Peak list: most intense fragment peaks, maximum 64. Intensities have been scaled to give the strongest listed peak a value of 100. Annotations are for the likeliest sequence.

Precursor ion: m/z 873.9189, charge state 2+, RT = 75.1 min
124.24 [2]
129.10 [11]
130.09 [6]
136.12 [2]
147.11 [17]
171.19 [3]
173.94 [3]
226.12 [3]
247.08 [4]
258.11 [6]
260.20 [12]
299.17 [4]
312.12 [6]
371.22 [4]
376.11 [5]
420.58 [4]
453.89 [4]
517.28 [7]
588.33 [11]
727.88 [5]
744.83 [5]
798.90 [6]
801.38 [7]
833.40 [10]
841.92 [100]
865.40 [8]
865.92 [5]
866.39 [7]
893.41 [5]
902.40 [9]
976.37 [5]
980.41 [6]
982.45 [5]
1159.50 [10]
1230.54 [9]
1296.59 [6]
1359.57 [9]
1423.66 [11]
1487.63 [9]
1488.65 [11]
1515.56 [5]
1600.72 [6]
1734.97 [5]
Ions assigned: 147.11 = y1, 260.20 = y2, 588.33 = y5, 376.11 = b3, 902.40 = b7, 1159.50 = b9, 1230.54 = b10, 1359.57 = b11, 1487.63 = b12, 1600.72 = b13, 129.10 = y1-18, 130.09 = y1-17, 371.22 = y3-17, 312.12 = b3-64, 841.92 = p-64^2, 865.40 = p-17^2, 1488.65 = b12 13C
Peptide candidates: {"[Acetyl]-GEM[Oxidation]EQLRQEAEQLK": 0.99}
Chemical formula: C71H119N21O28S; Mass error: -1.2 ppm; Bonds covered: 7 of 13; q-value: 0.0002; Protein: Guanine nucleotide-binding protein G(I)/G(S)/G(T) subunit beta-3 (Gnb3, Q61011); Organism: Mus musculus; Observed mass: 1745.823 Da

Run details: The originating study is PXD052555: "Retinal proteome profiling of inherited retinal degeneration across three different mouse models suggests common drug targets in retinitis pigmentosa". Sample source (organism): Mus musculus. Digestion: trypsin. Tandem mass spectra were obtained on Q Exactive by means of HCD fragmentation.